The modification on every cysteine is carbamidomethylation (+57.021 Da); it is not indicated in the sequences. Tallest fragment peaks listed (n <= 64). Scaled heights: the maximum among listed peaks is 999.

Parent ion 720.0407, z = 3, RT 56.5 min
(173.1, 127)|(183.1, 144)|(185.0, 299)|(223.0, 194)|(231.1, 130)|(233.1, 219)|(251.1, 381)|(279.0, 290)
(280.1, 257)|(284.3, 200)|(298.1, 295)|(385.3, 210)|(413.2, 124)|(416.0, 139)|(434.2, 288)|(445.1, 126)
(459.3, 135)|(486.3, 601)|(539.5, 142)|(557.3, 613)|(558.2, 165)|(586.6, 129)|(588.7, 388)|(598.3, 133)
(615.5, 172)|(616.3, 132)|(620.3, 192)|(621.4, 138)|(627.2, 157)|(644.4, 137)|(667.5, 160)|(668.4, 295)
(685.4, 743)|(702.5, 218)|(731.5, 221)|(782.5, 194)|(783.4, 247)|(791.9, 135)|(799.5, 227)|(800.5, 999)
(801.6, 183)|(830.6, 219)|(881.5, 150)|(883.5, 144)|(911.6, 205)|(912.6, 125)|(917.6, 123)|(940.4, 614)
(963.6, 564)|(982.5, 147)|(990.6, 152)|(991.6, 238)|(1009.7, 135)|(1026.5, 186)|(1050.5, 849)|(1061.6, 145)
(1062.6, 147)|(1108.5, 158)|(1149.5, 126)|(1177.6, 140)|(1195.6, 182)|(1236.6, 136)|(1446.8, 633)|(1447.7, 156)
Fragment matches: y1+ at 185.0; a2+ at 251.1; b2+ at 279.0; y2+ at 298.1; y3+ at 385.3; b4-H2O+ at 445.1; y4+ at 486.3; y5+ at 557.3; b11++ at 598.3; y6+ at 685.4; y14++ at 791.9; y7+ at 800.5; y17++ at 940.4; y8+ at 963.6; b9+ at 1009.7; y9+ at 1050.5; b10+ at 1108.5; y10+ at 1149.5; b11-H2O+ at 1177.6; b11+ at 1195.6; y11+ at 1236.6; y13+ at 1446.8; y13+ M+1 at 1447.7
Possible sequences:
1) YDPSLK(+8)PLSVSYDQATSLR(+10) [99%]
Formula: C83[13C]12H150N18[15N]6O32 | Theoretical neutral mass: 2157.1073 Da | Matched intensity: 53% | Backbone bonds with an ion: 14 of 18 | Protein: Carbonic anhydrase 2 (CA2, P00918) | Protein positions: 40-58 | Precursor neutral mass: 2157.100 Da

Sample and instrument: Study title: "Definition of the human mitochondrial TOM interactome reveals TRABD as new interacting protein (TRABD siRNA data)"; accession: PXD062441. The sample derives from Homo sapiens. Experimental condition: strain: HEK293 Flp-In T-REx; material: whole cell lysate; medium: SILAC DMEM high glucose with 10% dialyzed FBS; time: 72 h after siRNA transfection; silac mix: TRABD siRNA versus non-targeting siRNA. Proteins were subjected to digestion with trypsin. Instrument: Orbitrap Ascend; fragmentation: HCD. Fragments were measured at unit resolution, so match them within 0.5 m/z.